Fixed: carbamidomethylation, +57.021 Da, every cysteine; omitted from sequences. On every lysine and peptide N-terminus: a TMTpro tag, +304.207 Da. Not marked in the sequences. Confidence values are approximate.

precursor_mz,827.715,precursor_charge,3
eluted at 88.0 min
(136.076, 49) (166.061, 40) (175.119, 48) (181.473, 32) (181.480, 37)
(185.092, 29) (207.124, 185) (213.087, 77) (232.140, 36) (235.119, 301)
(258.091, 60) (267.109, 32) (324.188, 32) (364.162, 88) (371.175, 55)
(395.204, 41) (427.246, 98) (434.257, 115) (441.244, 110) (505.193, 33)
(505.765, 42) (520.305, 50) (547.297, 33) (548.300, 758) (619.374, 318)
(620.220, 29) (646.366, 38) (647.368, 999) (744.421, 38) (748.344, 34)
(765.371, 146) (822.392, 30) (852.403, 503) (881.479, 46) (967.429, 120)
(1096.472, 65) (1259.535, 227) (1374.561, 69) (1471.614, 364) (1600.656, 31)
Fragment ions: y1 (175.119), y2 (232.140), y3 (395.204), y6 (765.371), y7 (852.403), y8 (967.429), y9 (1096.472), y10 (1259.535), y11 (1374.561), y12 (1471.614), y13 (1600.656), b1 (434.257), b2 (548.300), b3 (647.368), b4 (744.421), b5 (881.479), b5++ (441.244), b6++ (505.765), y6-NH3 (748.344), a2 (520.305), a3 (619.374), SP internal (185.092), PH-CO internal (207.124), PD internal (213.087), PH internal (235.119), PC internal (258.091), HE internal (267.109), PHE internal (364.162), PCL internal (371.175), EPDY internal (505.193), PDYED internal (620.220), imm. Y (136.076)
Proposed sequence: ENVPHEPDYEDSPCLYGR
Probability: 99%
Modifications: only the fixed ones
Molecular formula: C101[13C]7H158N26[15N]2O37S
Calculated mass: 2480.1239 Da
Bond coverage: 15 of 17
Source protein: Phosphatase and actin regulator 1 (Phactr1, Q2M3X8)
Position in protein: 377-394
Organism: Mus musculus
Precursor neutral mass: 2480.123 Da

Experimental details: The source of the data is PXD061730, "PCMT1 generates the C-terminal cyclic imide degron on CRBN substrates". Species in the dataset: Homo sapiens and Mus musculus. Sample details: run type: fraction series; material: hippocampus; tmt channels: wild type and Crbn knockout mice (4 each); fraction: 7. Protein cleavage by trypsin. Setup: Orbitrap Eclipse, HCD.